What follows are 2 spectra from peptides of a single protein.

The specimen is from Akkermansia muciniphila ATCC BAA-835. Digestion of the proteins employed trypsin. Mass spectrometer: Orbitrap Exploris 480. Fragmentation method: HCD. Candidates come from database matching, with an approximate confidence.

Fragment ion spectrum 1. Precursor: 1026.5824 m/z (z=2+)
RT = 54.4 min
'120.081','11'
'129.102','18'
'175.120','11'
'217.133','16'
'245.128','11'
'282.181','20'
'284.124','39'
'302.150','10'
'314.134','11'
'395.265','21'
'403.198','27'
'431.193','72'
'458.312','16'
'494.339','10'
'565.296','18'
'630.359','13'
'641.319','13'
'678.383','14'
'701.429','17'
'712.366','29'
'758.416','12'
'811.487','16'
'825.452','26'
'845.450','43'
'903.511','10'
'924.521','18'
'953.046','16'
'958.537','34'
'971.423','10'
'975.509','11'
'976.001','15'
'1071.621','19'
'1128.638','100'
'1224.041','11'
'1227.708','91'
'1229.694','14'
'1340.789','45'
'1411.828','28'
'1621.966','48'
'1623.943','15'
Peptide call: FPGEPLAIVGLLSQGDVIAR - 99%
Interpreted peaks:
- imm F, 120.081
- y1+, 175.120
- a2+, 217.133
- b2+, 245.128
- internal PLA, 282.181
- internal PGE, 284.124
- b3+, 302.150
- internal PLAI, 395.265
- a4+, 403.198
- b4+, 431.193
- y4+, 458.312
- internal PGEPLA, 565.296
- y6+, 630.359
- b7+, 712.366
- y7+, 758.416
- y16++, 811.487
- b8+, 825.452
- y8+, 845.450
- b9+, 924.521
- y19++, 953.046
- y9+, 958.537
- y10+, 1071.621
- y11+, 1128.638
- y12+, 1227.708
- y13+, 1340.789
- y14+, 1411.828
- y16+, 1621.966

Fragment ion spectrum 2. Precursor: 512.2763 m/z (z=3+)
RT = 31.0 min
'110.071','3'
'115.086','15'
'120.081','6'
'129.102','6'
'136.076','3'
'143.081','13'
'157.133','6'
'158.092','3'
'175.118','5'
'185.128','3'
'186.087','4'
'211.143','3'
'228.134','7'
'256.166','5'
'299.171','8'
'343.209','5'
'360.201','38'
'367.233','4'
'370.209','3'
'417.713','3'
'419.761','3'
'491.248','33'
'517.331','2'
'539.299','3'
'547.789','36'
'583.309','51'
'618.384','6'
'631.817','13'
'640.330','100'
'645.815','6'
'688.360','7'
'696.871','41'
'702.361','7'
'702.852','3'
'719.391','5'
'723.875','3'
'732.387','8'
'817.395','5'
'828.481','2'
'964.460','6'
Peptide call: AALNALFDYGRPAR - 99%
Interpreted peaks:
- a2+, 115.086
- imm F, 120.081
- imm Y, 136.076
- b2+, 143.081
- internal AL-CO, 157.133
- y1-NH3+, 158.092
- y1+, 175.118
- internal AL, 185.128
- internal NA, 186.087
- internal LN, 228.134
- b3+, 256.166
- internal ALN, 299.171
- y3+, 343.209
- y6++, 360.201
- b4+, 370.209
- y7++, 417.713
- y8++, 491.248
- y5-NH3+, 539.299
- y9++, 547.789
- y10++, 583.309
- y11-NH3++, 631.817
- y11++, 640.330
- y12-NH3++, 688.360
- y12++, 696.871
- y6-NH3+, 702.361
- y6+, 719.391
- y13-NH3++, 723.875
- y13++, 732.387
- y7-NH3+, 817.395
- y8-NH3+, 964.460

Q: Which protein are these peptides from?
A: Bifunctional protein PyrR (pyrR, B2ULR4).

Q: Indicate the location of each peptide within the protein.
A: FPGEPLAIVGLLSQGDVIAR (30-49), AALNALFDYGRPAR (114-127).

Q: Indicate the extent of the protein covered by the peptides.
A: 19% of the protein: 34 of 177 residues.